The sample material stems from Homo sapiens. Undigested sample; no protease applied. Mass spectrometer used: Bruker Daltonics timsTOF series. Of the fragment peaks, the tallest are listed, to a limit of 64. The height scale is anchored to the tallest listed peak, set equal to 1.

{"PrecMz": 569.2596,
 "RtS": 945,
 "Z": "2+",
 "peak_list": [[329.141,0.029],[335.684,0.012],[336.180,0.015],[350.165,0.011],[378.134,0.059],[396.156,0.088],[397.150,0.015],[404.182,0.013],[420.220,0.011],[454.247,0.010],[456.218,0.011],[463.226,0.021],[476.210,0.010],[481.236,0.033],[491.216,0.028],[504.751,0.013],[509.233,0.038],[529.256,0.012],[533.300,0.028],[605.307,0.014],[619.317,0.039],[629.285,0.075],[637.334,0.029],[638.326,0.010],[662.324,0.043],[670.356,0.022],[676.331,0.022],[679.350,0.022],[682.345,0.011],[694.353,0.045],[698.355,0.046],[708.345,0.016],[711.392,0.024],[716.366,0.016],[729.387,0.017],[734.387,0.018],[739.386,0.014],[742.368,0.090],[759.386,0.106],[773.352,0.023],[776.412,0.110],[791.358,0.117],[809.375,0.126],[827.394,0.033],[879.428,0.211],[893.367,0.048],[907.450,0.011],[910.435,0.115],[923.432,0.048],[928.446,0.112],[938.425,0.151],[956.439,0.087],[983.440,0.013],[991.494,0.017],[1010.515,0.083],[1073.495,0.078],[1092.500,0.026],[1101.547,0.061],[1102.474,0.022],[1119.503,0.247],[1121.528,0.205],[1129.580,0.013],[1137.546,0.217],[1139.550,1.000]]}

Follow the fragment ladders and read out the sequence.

Precursor m/z 569.2596 at 2+ works out to 1136.505 Da neutral mass.

In the y series, reading runs from the C-terminus and begins at water plus a proton (19.018):
y2 329.141: +310.123 = a gap, perhaps F + Y
y? 629.285: +300.144 = a gap (residues unknown)
y? 742.368: +113.083 = L/I
y? 879.428: +137.060 = H
How far from the last y ion to MH+? 258.08 = a mass that would fit E + E

Here is the b series, read from the N-terminus and starting from a proton (1.007):
b? 396.156: +395.149 = a gap (residues unknown)
b? 509.233: +113.077 = L/I
b? 637.334: +128.101 = K
b? 694.353: +57.019 = G
b? 809.375: +115.022 = D
b? 956.439: +147.064 = F
MH+ less water exceeds the last b ion by 163.06, corresponding to Y

So far the sequence reads {258.08}HLKGDFY, with masses in place of the unread parts. L stands for leucine or isoleucine, which have the same mass.

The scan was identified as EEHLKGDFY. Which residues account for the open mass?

258.08 = EE (calculated 258.085)
Total: 1136.514 Da calculated, 1136.505 Da from the precursor.

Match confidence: 99%
Ion assignments: 329.141 [y2], 629.285 [y5], 742.368 [y6], 879.428 [y7], 504.751 [y8++], 396.156 [b3], 509.233 [b4], 637.334 [b5], 694.353 [b6], 809.375 [b7], 956.439 [b8], 378.134 [b3-H2O], 491.216 [b4-H2O], 619.317 [b5-H2O], 676.331 [b6-H2O], 791.358 [b7-H2O], 938.425 [b8-H2O], 481.236 [a4], 928.446 [a8]